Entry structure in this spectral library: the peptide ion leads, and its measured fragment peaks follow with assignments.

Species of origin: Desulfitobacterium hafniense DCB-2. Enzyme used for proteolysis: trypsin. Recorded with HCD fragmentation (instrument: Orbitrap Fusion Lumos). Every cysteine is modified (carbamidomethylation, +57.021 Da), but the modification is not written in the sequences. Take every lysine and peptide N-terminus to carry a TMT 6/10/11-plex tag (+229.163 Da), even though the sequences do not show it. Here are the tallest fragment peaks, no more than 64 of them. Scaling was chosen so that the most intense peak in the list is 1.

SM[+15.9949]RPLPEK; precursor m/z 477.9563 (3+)
(100.088 0.02)
(115.088 0.01)
(140.084 0.02)
(183.152 0.05)
(188.162 0.01)
(199.111 0.01)
(211.147 0.01)
(223.122 0.02)
(227.106 0.01)
(230.174 0.18) [cleaved tag]
(245.117 0.01)
(247.200 0.04)
(251.673 0.05)
(257.667 0.01)
(264.681 0.03)
(270.165 0.05)
(273.216 0.02)
(278.678 0.09)
(289.212 0.10) [a1]
(301.694 0.09) [y3(2+)]
(302.165 0.01) [b3-17(2+)]
(304.694 0.02)
(310.678 0.01) [b3(2+)]
(317.207 0.04) [b1]
(318.692 0.08)
(350.692 0.02) [b4-17(2+)]
(369.751 0.07)
(376.282 0.12) [y1]
(383.748 0.02)
(400.246 0.04) [b2-64]
(417.273 0.06)
(441.950 0.02)
(442.285 0.02)
(456.292 0.02)
(456.626 0.81) [p-64(3+)]
(456.960 1.00) [p-64(3+)+i]
(472.951 0.02)
(473.286 0.03)
(484.816 0.02) [y6(2+)]
(496.798 0.02)
(505.327 0.05) [y2]
(505.803 0.10)
(511.328 0.02)
(513.327 0.10)
(539.323 0.14)
(569.852 0.03)
(596.860 0.02)
(597.360 0.02)
(598.864 0.02)
(602.381 0.26) [y3]
(603.322 0.03) [b3-17]
(605.372 0.10)
(605.871 0.21)
(607.375 0.15)
(627.887 0.01)
(715.467 0.01) [y4]
(721.468 0.02)
(749.463 0.02)
(810.504 0.02)
(812.520 0.05) [y5]
(1051.604 0.02)
(1053.604 0.02)
(1057.625 0.02)
(1059.619 0.02)
ID confidence: 99%

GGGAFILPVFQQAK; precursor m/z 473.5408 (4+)
(100.113 0.02)
(101.072 0.03) [immonium Q]
(120.082 0.36) [immonium F]
(165.104 0.03)
(169.135 0.35) [int PV-28]
(176.161 0.02)
(178.250 0.08)
(178.257 0.02)
(183.151 0.02) [int LP-28]
(197.130 0.23) [int PV]
(211.146 0.04) [int LP]
(219.152 0.01) [int VF-28]
(230.172 0.20) [cleaved tag]
(233.167 0.02)
(240.100 0.02)
(246.187 0.03)
(247.146 0.01) [int VF]
(259.110 0.02)
(276.137 0.07) [int FQ]
(279.187 0.02)
(287.195 0.02) [b1]
(289.194 0.11)
(310.216 0.02) [int LPV]
(315.263 0.01)
(334.703 0.02)
(343.217 0.04)
(344.200 0.06) [int PVF]
(345.220 0.03)
(361.227 0.03)
(373.243 0.05) [a3]
(374.247 0.09) [int FIL]
(376.280 0.33) [y1]
(401.239 0.21) [b3]
(402.242 0.51)
(406.926 0.01)
(422.958 0.06)
(429.289 0.01)
(444.281 0.22)
(445.284 1.00) [int AFIL]
(447.317 0.30) [y2]
(456.342 0.02)
(475.349 0.01)
(489.287 0.02)
(523.819 0.02) [y7(2+)]
(557.366 0.01) [y3-18]
(558.350 0.07) [y3-17]
(575.377 0.16) [y3]
(591.351 0.18) [a5]
(618.345 0.02)
(619.346 0.61) [b5]
(669.383 0.03)
(686.410 0.07) [y4-17]
(703.436 0.08) [y4]
(704.437 0.09) [a6]
(732.430 0.28) [b6]
(787.533 0.01)
(788.532 0.03)
(791.539 0.02)
(815.468 0.02)
(833.478 0.02) [y5-17]
(845.514 0.07) [b7]
(850.506 0.11) [y5]
(949.574 0.02) [y6]
(1610.319 0.01)
ID confidence: 99%

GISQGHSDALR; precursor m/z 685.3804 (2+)
(110.072 0.22) [immonium H]
(116.072 0.05)
(157.135 0.07) [int AL-28]
(158.094 0.10) [y1-17]
(167.094 0.07) [int GH-28]
(175.121 0.67) [y1]
(178.251 0.14)
(185.130 0.04) [int AL]
(186.155 0.04)
(188.161 0.05)
(195.089 0.05) [int GH]
(230.172 0.31) [cleaved tag]
(259.199 0.08) [a1]
(271.179 0.08) [y2-17]
(274.106 0.05) [int SDA]
(287.194 0.32) [b1]
(288.206 0.04) [y2]
(324.207 0.05)
(340.128 0.05) [int HSD]
(359.243 1.00) [y3]
(372.284 0.22) [a2]
(391.233 0.23)
(397.149 0.05) [int GHSD]
(400.280 0.23) [b2]
(405.231 0.15) [b6(2+)]
(410.182 0.04) [int SQGH]
(439.742 0.04) [b7-18(2+)]
(448.748 0.08) [b7(2+)]
(459.317 0.04) [a3]
(461.263 0.05)
(474.271 0.07) [y4]
(487.313 0.15) [b3]
(497.256 0.13) [b8-18(2+)]
(504.340 0.05)
(506.262 0.68) [b8(2+)]
(527.782 0.04)
(532.775 0.05) [b9-18(2+)]
(541.780 0.23) [b9(2+)]
(561.304 0.09) [y5]
(587.377 0.10) [a4]
(612.243 0.04)
(615.372 0.26) [b4]
(644.399 0.04) [a5]
(672.394 0.39) [b5]
(676.374 0.09) [p-18(2+)]
(676.867 0.11) [p-17(2+)]
(698.364 0.08) [y6]
(755.385 0.16) [y7]
(781.460 0.10) [a6]
(809.454 0.14) [b6]
(853.388 0.04)
(883.444 0.06) [y8]
(896.486 0.05) [b7]
(970.477 0.30) [y9]
(1011.514 0.47) [b8]
(1082.553 0.13) [b9]
(1140.583 0.21)
(1167.633 0.04)
(1194.600 0.12)
(1197.608 0.10)
(1211.621 0.48)
(1212.621 0.64)
(1214.630 0.42)
(1215.629 0.46)
ID confidence: 99%